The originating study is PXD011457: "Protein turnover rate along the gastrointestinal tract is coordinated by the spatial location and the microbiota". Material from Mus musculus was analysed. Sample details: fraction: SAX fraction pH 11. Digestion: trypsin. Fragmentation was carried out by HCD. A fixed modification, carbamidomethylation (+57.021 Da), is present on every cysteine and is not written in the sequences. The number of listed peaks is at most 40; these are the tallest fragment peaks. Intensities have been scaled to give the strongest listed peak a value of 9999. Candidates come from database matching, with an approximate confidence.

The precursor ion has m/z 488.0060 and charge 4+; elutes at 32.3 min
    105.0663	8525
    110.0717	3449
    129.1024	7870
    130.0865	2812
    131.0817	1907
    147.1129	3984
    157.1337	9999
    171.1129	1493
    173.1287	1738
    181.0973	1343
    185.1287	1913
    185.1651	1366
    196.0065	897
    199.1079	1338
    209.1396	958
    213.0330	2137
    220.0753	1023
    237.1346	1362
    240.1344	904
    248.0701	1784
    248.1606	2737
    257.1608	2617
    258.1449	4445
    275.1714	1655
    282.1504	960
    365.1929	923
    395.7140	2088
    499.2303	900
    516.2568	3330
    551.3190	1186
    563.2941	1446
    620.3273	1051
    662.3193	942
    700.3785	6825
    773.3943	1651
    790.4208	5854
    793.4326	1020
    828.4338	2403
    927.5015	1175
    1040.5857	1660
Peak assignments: y1 at 147.1129, y2 at 248.1606, y7 at 828.4338, y8 at 927.5015, y9 at 1040.5857, b2 at 248.0701, y1-H2O at 129.1024, y1-NH3 at 130.0865, a2 at 220.0753, VQH internal at 365.1929, PTVQH internal at 563.2941, Imm-H at 110.0717
Suggested sequence: SCPTVQHVLVAHRTDTK
Confidence in the match: very likely
Precursor error: +0.0 ppm
Share of listed intensity explained: 31%
Bond coverage: 6 of 16
Protein match: Acetyl-coenzyme A synthetase 2-like, mitochondrial (Acss1, Q99NB1)
Position in protein: 234-250
Organism: Mus musculus
Precursor neutral mass: 1947.995 Da